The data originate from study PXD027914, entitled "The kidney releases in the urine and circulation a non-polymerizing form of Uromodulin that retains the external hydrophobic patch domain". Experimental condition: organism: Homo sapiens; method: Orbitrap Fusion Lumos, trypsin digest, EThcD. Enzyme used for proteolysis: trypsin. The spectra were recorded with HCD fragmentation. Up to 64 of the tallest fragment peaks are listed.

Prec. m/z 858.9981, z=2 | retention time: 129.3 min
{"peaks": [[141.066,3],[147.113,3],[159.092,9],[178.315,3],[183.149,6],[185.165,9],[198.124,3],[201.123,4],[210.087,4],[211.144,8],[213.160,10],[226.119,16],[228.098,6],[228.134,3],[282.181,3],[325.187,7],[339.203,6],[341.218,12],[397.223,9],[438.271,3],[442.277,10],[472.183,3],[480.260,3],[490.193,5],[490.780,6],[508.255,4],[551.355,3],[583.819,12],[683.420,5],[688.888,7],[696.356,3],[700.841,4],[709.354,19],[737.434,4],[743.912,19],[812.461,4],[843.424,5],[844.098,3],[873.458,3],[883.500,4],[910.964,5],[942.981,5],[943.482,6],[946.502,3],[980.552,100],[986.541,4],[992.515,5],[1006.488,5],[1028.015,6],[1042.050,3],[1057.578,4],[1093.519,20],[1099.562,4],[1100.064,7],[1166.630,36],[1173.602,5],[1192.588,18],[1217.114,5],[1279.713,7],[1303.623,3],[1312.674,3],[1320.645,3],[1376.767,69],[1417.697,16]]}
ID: LVQPIWPAEQLPGLR, 0.99
PTMs: none
Elemental formula: C81H129N21O20
Theoretical neutral mass: 1715.9723 Da
Share of listed intensity explained: 65%
Backbone bonds with an ion: 9 of 14
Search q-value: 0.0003
Explained peaks: 159.092 [imm W], 183.149 [int PI-CO], 185.165 [a2], 198.124 [int QP-CO], 211.144 [int PI], 213.160 [b2], 226.119 [int QP], 228.134 [int VQ], 325.187 [int VQP], 339.203 [int QPI], 341.218 [b3], 397.223 [int PIW], 438.271 [b4], 442.277 [y4], 490.780 [y9++], 551.355 [b5], 583.819 [y10++], 683.420 [y6], 688.888 [y12++], 737.434 [b6], 743.912 [y13-H2O++], 812.461 [y7], 883.500 [y8], 980.552 [y9], 1166.630 [y10], 1279.713 [y11], 1376.767 [y12]
Probably mixed in: LSVPQVSYFADSLYK (2+), giving 147.113 [y1], 201.123 [b2], 696.356 [y6], 843.424 [y7], 1006.488 [y8], 1093.519 [y9], 1192.588 [y10], 1320.645 [y11], 1417.697 [y12]